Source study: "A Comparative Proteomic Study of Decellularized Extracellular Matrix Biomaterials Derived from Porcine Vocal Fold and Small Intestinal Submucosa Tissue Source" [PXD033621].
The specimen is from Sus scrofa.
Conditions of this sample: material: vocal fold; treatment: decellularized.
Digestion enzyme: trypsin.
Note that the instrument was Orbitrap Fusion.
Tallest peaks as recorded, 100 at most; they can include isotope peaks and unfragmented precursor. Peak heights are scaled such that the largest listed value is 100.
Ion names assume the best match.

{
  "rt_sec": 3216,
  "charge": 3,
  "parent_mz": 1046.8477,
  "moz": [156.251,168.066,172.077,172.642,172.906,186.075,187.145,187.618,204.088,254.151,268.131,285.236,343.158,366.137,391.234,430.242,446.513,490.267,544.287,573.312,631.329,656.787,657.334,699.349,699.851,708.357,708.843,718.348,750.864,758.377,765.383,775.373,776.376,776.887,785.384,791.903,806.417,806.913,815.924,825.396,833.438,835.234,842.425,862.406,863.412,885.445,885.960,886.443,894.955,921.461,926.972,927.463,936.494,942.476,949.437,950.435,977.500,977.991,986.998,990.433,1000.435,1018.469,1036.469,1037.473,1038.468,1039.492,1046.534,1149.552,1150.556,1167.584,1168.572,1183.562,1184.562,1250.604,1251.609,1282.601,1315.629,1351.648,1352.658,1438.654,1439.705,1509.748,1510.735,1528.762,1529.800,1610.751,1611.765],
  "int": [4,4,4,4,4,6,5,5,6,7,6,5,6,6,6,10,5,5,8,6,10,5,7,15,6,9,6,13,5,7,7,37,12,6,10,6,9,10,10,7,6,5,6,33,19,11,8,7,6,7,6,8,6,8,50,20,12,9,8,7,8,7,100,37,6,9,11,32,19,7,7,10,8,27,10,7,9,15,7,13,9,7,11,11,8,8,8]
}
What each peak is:
a2	187.145
b3-H2O	254.151
y4	430.242
b5	490.267
y5	544.287
b6-H2O	573.312
b15-H2O 2+	699.349
b15-H2O 2+ 13C	699.851
b15 2+	708.357
y7	718.348
y8	775.373
y8 13C	776.376
b17-H2O 2+	806.417
b17-NH3 2+	806.913
b18-NH3 2+	842.425
y9	862.406
y9 13C	863.412
b19-H2O 2+	885.445
y10	949.437
y10 13C	950.435
b21-NH3 2+	986.998
y11-H2O	1018.469
y11	1036.469
y11 13C	1037.473
y11 13C2	1038.468
y12	1149.552
y12 13C	1150.556
y13	1250.604
y13 13C	1251.609
y14	1351.648
y14 13C	1352.658
b16	1528.762
y17	1610.751
y17 13C	1611.765
Sequences that fit:
  LTGFATGGNVTHSATITASTTISSSGSSNGPTR (prob. 90%)
Formula: C129H212N40O51 | Intensity explained: 61% | Backbone bonds with an ion: 13 of 32 | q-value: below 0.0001